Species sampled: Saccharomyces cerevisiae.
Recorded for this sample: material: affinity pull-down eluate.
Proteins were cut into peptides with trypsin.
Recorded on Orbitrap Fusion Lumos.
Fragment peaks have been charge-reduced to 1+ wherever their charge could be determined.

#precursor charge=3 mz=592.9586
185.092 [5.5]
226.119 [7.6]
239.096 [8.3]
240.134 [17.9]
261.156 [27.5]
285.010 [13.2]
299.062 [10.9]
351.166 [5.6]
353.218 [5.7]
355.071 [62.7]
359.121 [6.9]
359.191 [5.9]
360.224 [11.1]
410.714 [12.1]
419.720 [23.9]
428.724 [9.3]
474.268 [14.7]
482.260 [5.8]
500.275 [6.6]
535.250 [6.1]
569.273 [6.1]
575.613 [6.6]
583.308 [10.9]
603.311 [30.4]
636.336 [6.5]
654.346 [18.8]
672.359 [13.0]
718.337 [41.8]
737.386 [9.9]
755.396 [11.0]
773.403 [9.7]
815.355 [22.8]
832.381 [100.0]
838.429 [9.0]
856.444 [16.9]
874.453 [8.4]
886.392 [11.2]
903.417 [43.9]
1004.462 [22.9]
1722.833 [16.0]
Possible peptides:
1. EKLETATTANDENVNK (confidence 99%)
Modified residues: none
Molecular formula: C72H121N21O31
Monoisotopic mass: 1775.8537 Da
Share of listed intensity explained: 68%
Cleavages seen: 10 of 15
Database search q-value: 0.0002
Taxon: Saccharomyces cerevisiae
Stretches of unproven order: E1-E4, T5-A6, N15-K16
What each peak is: b2-H2O = 240.134, y2 = 261.156, b3-H2O = 353.218, int NDE = 359.121, y3 = 360.224, b8-H2O^2 = 428.724, y4 = 474.268, b4-H2O = 482.260, b4 = 500.275, b5-H2O = 583.308, y5 = 603.311, b6-H2O = 654.346, b6 = 672.359, y6 = 718.337, b7-H2O = 755.396, b7 = 773.403, y7-NH3 = 815.355, y7 = 832.381, b8-H2O = 856.444, b8 = 874.453, y8-NH3 = 886.392, y8 = 903.417, y9 = 1004.462